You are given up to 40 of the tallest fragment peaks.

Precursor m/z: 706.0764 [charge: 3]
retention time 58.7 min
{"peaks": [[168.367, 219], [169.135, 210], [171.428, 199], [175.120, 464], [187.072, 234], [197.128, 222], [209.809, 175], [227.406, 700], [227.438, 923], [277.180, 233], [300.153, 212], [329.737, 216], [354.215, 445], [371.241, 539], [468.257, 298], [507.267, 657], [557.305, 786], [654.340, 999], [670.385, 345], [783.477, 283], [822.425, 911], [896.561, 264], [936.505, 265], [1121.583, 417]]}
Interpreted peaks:
169.135 → int PV-CO
175.120 → y1
187.072 → int EG
197.128 → int PV
354.215 → y3-NH3
371.241 → y3
507.267 → b2
557.305 → y5
654.340 → b3
670.385 → y6
783.477 → y7
822.425 → b5
896.561 → y8
1121.583 → b8
First choice: (+304.21)-SDFPAIEGVLLLGEPVR
Match probability: 90%
Chemical formula: C90[13C]7H158N23[15N]O28; Intensity explained: 66%; Backbone bonds with an ion: 10 of 16

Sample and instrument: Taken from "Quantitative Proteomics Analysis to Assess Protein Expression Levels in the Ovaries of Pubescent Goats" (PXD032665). Species sampled: Capra hircus. Conditions of this sample: strain: Anhui white goat; material: ovary; itraq mix: prepubertal and pubertal ovaries. The digestion used trypsin. These spectra were measured on Q Exactive HF.